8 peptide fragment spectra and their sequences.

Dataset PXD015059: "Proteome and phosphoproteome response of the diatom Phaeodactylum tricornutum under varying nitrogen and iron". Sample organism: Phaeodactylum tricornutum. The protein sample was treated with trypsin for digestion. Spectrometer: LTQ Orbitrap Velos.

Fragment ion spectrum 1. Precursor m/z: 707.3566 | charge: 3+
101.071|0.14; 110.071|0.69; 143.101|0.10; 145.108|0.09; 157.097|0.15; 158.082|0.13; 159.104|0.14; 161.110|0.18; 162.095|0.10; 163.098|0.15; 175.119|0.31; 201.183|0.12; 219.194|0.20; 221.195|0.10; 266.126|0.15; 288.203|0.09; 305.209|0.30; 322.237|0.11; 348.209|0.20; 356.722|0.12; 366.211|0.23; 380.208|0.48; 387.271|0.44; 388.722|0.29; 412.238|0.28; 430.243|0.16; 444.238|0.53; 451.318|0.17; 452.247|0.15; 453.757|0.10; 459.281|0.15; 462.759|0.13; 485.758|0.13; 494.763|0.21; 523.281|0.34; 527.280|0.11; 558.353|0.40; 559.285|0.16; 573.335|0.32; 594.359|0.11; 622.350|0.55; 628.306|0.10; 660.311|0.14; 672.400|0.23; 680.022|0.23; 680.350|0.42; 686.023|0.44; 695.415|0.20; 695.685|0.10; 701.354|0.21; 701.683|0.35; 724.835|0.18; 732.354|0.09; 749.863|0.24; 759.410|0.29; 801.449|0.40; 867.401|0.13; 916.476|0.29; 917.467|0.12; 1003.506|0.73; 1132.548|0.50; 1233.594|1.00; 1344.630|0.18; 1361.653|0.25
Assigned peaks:
  175.119 y1 +R
  288.203 y2 +L
  387.271 y3 +V
  573.335 y5 +AD
  672.400 y6 +V
  801.449 y7 +E
  916.476 y8 +D
  1003.506 y9 +S
  1132.548 y10 +E
  1233.594 y11 +T
  1361.653 y12 +Q
  749.863 y13^2 +H
  452.247 b1 +[iTRAQ8plex]-M[Oxidation]
  523.281 b2 +A
  622.350 b3 +V
  759.410 b4 +H
  380.208 b4^2
  444.238 b5^2 +Q
  494.763 b6^2 +T
  559.285 b7^2 +E
  660.311 b9^2 +SD
  724.835 b10^2 +E
  867.401 b13^2 +VAD
  1344.630 y12-NH3
  558.353 b3-CH4SO
  695.415 b4-CH4SO
  485.758 b6-H2O^2
  594.359 a3
  686.023 parent-CH4SO^3
  701.354 parent-H2O^3
  701.683 parent-NH3^3
  266.126 HQ internal
  101.071 immonium Q
  110.071 immonium H
Potential peptides:
- [iTRAQ8plex]-M[Oxidation]AVHQTESDEVADVLR (99%)
Elemental formula: C81[13C]7H146N25[15N]O32S
Theoretical neutral mass: 2119.0522 Da
Error: -2.0 ppm
Share of listed intensity explained: 69%

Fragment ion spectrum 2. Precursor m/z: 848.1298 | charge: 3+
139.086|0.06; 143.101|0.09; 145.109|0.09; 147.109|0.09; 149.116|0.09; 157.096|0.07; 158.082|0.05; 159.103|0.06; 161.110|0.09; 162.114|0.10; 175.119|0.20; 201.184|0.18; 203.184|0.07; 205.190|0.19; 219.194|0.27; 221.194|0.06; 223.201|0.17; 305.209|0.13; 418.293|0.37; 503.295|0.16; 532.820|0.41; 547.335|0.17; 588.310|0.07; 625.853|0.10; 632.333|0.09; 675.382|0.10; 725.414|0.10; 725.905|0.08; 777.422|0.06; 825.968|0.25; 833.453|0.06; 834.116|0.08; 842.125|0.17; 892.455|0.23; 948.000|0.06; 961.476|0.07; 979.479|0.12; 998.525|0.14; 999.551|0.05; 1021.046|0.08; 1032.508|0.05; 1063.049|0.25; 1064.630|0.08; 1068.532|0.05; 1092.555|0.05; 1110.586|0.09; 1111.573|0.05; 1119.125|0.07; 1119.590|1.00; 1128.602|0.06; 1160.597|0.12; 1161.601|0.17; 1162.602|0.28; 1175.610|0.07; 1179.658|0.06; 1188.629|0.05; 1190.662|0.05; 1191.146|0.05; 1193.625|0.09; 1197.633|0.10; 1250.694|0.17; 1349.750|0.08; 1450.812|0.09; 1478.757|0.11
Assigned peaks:
  175.119 y1 +R
  503.295 y4 +SQI
  632.333 y5 +E
  1064.630 y6 +K[iTRAQ8plex]
  532.820 y6^2
  1179.658 y7 +D
  1250.694 y8 +A
  625.853 y8^2
  1349.750 y9 +V
  675.382 y9^2
  1450.812 y10 +T
  725.905 y10^2
  825.968 y12^2 +SL
  948.000 y14^2 +ED
  998.525 y15^2 +T
  1063.049 y16^2 +E
  418.293 b1 +[iTRAQ8plex]-L
  547.335 b2 +E
  777.422 b4 +TE
  892.455 b5 +D
  979.479 b6 +S
  1092.555 b7 +L
  1193.625 b8 +T
  1478.757 b11 +VAD
  961.476 b6-H2O
  1175.610 b8-H2O
  1119.590 b15-NH3^2
  842.125 parent-H2O^3
  305.209 intact tag
Potential peptides:
- [iTRAQ8plex]-LETEDSLTVADK[iTRAQ8plex]ESQIR (99%)
Elemental formula: C94[13C]14H184N28[15N]2O39
Theoretical neutral mass: 2541.3747 Da
Error: -2.8 ppm
Share of listed intensity explained: 60%

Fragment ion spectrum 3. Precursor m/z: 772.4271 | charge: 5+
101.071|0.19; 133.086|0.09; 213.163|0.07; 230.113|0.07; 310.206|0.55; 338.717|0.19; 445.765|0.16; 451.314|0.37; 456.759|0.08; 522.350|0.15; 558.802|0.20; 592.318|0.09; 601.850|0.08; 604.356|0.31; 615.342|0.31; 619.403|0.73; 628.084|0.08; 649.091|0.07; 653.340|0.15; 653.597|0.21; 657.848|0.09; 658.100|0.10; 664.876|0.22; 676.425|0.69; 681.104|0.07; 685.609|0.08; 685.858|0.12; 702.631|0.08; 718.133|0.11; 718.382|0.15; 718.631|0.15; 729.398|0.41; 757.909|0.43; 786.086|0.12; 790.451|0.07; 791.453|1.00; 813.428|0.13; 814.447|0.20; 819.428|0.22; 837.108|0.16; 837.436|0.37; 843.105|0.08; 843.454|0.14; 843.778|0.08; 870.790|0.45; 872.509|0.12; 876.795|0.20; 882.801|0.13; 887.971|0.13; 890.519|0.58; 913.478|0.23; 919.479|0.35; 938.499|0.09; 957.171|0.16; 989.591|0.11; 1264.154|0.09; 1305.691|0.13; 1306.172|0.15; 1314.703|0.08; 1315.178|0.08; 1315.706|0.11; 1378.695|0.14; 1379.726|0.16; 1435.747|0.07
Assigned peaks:
  451.314 y1 +K[iTRAQ8plex]
  522.350 y2 +A
  619.403 y3 +P
  310.206 y3^2
  676.425 y4 +G
  338.717 y4^2
  791.453 y5 +D
  890.519 y6 +V
  445.765 y6^2
  989.591 y7 +V
  456.759 b5^2
  558.802 b7^2 +FG
  615.342 b8^2 +I
  664.876 b9^2 +V
  729.398 b10^2 +E
  757.909 b11^2 +G
  814.447 b12^2 +L
  887.971 b13^2 +M[Oxidation]
  938.499 b14^2 +T
  819.428 b20^3
  1264.154 b21^2 +A
  843.105 b21^3
  876.795 b22^3 +T
  1378.695 b23^2 +Q
  919.479 b23^3
  957.171 b24^3 +L
  872.509 y6-H2O
  1305.691 b22-H2O^2
  230.113 TQ internal
  101.071 immonium Q
Potential peptides:
- [iTRAQ8plex]-VLHEEFGIVEGLM[Oxidation]TTIHAGTATQLVVDGPAK[iTRAQ8plex] (99%)
Elemental formula: C158[13C]14H281N43[15N]2O52S
Theoretical neutral mass: 3857.0858 Da
Error: +3.4 ppm
Share of listed intensity explained: 64%

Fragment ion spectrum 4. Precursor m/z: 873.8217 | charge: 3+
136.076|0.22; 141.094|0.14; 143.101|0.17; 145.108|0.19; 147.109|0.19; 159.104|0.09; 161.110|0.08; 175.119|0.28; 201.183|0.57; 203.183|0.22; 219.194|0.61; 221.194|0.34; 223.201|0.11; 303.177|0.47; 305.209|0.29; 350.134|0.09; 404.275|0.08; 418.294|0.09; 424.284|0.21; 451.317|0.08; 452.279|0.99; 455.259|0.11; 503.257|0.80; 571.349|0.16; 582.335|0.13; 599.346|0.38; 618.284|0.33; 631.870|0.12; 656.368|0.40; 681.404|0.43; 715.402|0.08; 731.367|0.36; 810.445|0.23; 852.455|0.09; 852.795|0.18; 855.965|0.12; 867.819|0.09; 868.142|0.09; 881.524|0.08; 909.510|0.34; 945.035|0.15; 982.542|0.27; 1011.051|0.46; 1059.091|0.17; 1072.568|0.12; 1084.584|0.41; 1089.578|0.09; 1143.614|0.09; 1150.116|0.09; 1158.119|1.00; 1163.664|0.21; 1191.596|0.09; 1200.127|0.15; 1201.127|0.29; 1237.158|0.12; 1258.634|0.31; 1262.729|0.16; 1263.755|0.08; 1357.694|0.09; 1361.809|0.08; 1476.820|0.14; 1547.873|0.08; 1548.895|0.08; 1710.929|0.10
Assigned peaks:
  175.119 y1 +R
  303.177 y2 +Q
  503.257 y4 +AE
  618.284 y5 +D
  731.367 y6 +I
  1163.664 y7 +K[iTRAQ8plex]
  582.335 y7^2
  1262.729 y8 +V
  631.870 y8^2
  1361.809 y9 +V
  681.404 y9^2
  1476.820 y10 +D
  1547.873 y11 +A
  1710.929 y12 +Y
  855.965 y12^2
  982.542 y15^2 +PGV
  1011.051 y16^2 +G
  1084.584 y17^2 +F
  452.279 b1 +[iTRAQ8plex]-F
  599.346 b2 +F
  656.368 b3 +G
  810.445 b5 +PG
  909.510 b6 +V
  1072.568 b7 +Y
  1143.614 b8 +A
  1258.634 b9 +D
  1357.694 b10 +V
  945.035 b12^2 +VK[iTRAQ8plex]
  1059.091 b14^2 +ID
  1150.116 b16-H2O^2
  424.284 a1
  571.349 a2
  867.819 parent-H2O^3
  868.142 parent-NH3^3
  350.134 YAD internal
  136.076 immonium Y
  305.209 intact tag
Potential peptides:
- [iTRAQ8plex]-FFGPGVYADVVK[iTRAQ8plex]IDAEQR (99%)
Elemental formula: C107[13C]14H187N29[15N]2O33
Theoretical neutral mass: 2618.4318 Da
Error: +4.4 ppm
Share of listed intensity explained: 64%

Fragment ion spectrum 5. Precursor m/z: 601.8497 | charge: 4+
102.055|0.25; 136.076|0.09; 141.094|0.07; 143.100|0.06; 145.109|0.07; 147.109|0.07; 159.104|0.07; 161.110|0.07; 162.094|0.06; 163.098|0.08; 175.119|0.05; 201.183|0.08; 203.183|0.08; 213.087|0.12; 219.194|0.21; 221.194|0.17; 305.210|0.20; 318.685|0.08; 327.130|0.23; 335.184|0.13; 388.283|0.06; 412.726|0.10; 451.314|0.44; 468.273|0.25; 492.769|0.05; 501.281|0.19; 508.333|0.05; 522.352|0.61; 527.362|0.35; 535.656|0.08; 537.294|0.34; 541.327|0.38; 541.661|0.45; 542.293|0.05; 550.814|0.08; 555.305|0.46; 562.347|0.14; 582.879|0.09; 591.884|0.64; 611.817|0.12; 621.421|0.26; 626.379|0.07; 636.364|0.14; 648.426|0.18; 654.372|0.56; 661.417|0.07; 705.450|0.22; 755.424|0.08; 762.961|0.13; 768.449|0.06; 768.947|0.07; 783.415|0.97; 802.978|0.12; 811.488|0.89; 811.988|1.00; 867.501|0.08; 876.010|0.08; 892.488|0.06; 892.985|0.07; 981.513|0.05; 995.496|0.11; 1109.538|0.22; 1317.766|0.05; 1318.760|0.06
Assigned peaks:
  451.314 y1 +K[iTRAQ8plex]
  522.352 y2 +A
  621.421 y3 +V
  527.362 y4^2 +K[iTRAQ8plex]
  591.884 y5^2 +E
  648.426 y6^2 +I
  705.450 y7^2 +N
  762.961 y8^2 +D
  811.488 y9^2 +P
  541.327 y9^3
  876.010 y10^2 +E
  468.273 b1 +[iTRAQ8plex]-Y
  555.305 b2 +S
  654.372 b3 +V
  783.415 b4 +E
  995.496 b6 +PD
  1109.538 b7 +N
  892.488 b10^2 +IEK[iTRAQ8plex]
  582.879 y5-H2O^2
  802.978 y9-NH3^2
  867.501 y10-NH3^2
  537.294 b2-H2O
  636.364 b3-H2O
  626.379 a3
  755.424 a4
  213.087 PD internal
  327.130 PDN internal
  562.347 EK[iTRAQ8plex] internal
  661.417 EK[iTRAQ8plex]V internal
  102.055 immonium E
  136.076 immonium Y
  305.210 intact tag
  541.661 y9^3 isotope
  811.988 y9^2 isotope
  892.985 b10^2 isotope
Potential peptides:
- [iTRAQ8plex]-YSVEPDNIEK[iTRAQ8plex]VAK[iTRAQ8plex] (99%)
Elemental formula: C87[13C]21H178N25[15N]3O32
Theoretical neutral mass: 2403.3778 Da
Error: -3.3 ppm
Share of listed intensity explained: 81%

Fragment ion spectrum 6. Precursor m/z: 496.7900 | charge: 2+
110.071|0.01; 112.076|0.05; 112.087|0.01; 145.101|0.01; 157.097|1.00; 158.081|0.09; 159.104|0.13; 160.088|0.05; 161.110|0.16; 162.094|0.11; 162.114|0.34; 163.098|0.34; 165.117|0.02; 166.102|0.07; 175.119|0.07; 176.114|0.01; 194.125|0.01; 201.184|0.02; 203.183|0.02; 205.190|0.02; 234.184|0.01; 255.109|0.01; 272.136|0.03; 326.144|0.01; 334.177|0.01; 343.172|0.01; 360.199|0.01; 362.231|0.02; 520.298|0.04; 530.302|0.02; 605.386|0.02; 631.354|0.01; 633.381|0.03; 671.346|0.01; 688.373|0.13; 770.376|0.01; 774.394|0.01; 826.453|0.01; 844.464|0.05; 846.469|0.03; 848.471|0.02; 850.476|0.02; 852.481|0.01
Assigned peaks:
  175.119 y1 +R
  360.199 y3 +AN
  530.302 y5 +GL
  631.354 y6 +T
  362.231 b1 +[iTRAQ8plex]-G
  520.298 b3 +TG
  633.381 b4 +L
  272.136 y2-NH3
  343.172 y3-NH3
  605.386 a4
  112.087 immonium R-NH3
Potential peptides:
- [iTRAQ8plex]-GTGLANR (90%)
Elemental formula: C34[13C]7H73N14[15N]O13
Theoretical neutral mass: 991.5717 Da
Error: -6.3 ppm
Share of listed intensity explained: 9%

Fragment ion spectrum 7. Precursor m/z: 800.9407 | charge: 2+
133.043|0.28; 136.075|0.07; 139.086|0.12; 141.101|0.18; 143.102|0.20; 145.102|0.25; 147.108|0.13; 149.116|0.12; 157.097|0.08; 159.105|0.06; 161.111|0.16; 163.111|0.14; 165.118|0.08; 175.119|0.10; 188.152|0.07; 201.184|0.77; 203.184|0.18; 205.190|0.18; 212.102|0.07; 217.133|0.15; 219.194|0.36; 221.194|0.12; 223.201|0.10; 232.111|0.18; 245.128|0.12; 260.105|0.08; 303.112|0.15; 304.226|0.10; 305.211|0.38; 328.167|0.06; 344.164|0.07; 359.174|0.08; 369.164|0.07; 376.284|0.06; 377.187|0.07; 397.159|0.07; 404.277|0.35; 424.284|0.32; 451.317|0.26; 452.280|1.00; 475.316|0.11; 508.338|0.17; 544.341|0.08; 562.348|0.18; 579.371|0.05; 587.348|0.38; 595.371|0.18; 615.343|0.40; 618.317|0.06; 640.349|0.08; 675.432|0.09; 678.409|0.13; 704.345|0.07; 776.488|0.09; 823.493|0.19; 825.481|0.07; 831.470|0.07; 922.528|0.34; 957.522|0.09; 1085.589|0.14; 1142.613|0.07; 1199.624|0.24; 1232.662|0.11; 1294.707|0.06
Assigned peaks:
  451.317 y1 +K[iTRAQ8plex]
  508.338 y2 +G
  595.371 y3 +S
  452.280 b1 +[iTRAQ8plex]-F
  615.343 b2 +Y
  678.409 y4-CH4SO
  825.481 y5-CH4SO
  922.528 y6-CH4SO
  1085.589 y7-CH4SO
  424.284 a1
  587.348 a2
  136.075 immonium Y
  305.211 intact tag
Potential peptides:
- [iTRAQ8plex]-FYPFM[Oxidation]SGK[iTRAQ8plex] (98%)
Elemental formula: C62[13C]14H113N15[15N]2O18S
Theoretical neutral mass: 1599.8581 Da
Error: +5.5 ppm
Share of listed intensity explained: 35%

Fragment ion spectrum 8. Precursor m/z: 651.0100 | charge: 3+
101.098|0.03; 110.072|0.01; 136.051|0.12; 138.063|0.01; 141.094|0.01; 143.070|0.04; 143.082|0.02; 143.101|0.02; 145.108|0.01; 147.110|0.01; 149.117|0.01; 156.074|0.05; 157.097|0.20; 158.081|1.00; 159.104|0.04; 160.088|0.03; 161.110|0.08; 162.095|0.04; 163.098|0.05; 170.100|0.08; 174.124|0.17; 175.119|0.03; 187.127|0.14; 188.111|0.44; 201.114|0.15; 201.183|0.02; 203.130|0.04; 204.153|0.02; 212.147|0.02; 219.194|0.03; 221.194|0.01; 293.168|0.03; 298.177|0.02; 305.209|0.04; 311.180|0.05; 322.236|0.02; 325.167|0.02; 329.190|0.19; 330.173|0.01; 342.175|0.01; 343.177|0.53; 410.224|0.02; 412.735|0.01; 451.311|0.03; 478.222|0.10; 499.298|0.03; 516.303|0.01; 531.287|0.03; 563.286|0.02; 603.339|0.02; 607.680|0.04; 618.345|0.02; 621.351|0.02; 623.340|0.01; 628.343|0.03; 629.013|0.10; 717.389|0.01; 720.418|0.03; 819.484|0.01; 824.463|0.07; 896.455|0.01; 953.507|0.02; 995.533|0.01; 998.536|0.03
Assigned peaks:
  175.119 y1 +R
  717.389 y7
  621.351 b4
  720.418 b5 +V
  819.484 b6 +V
  516.303 b3-H2O
  603.339 b4-H2O
Potential peptides:
- [iTRAQ8plex]-AGTSVVANDDGSPSLTR (90%)
Elemental formula: C73[13C]7H135N24[15N]O31
Theoretical neutral mass: 1949.9961 Da
Error: +6.2 ppm
Share of listed intensity explained: 3%